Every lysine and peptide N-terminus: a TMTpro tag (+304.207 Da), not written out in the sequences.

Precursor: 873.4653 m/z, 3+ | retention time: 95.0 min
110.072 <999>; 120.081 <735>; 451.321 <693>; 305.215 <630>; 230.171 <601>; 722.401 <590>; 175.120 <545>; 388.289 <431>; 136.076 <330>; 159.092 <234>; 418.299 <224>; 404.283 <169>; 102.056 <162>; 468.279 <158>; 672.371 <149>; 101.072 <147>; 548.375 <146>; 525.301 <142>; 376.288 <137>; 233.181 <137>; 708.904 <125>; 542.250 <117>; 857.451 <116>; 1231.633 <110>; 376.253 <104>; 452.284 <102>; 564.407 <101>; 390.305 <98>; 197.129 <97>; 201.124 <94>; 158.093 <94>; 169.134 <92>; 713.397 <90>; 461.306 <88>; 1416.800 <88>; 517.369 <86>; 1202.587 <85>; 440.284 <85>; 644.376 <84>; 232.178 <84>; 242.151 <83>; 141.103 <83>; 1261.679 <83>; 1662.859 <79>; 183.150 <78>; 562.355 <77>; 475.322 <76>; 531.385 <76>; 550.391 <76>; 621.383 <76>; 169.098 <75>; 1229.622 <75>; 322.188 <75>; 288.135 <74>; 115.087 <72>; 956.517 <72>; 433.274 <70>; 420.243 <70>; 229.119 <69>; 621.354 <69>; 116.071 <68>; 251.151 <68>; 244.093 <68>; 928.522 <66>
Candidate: YGFQGVMDFKDTWIFR, secure, 99%
Matched intensity: 42%
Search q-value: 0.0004
Protein's organism: Mus musculus
Stretches of unproven order: Q4-G5, M7-D8, F9-D11, W13-I14
Interpreted peaks: imm(F) = 120.08 | whole tag = 305.22 | y5 = 722.40 | y1 = 175.12 | imm(Y) = 136.08 | imm(W) = 159.09 | b1 = 468.28 | b3 = 672.37 | imm(Q) = 101.07 | b2 = 525.30 | y8++ = 708.90 | b5 = 857.45 | y1-NH3 = 158.09 | y8 = 1416.80 | b8 = 1202.59 | a1 = 440.28 | a3 = 644.38 | y10 = 1662.86 | y2 = 322.19 | b6 = 956.52 | y4 = 621.35 | a6 = 928.52

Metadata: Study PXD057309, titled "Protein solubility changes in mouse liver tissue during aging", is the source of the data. The biological material was derived from Mus musculus. Sample conditions: run type: fraction series; material: liver; fraction: 22. Digestion of the proteins employed trypsin. The mass spectrometer used was Orbitrap Exploris 480, with HCD as the fragmentation method.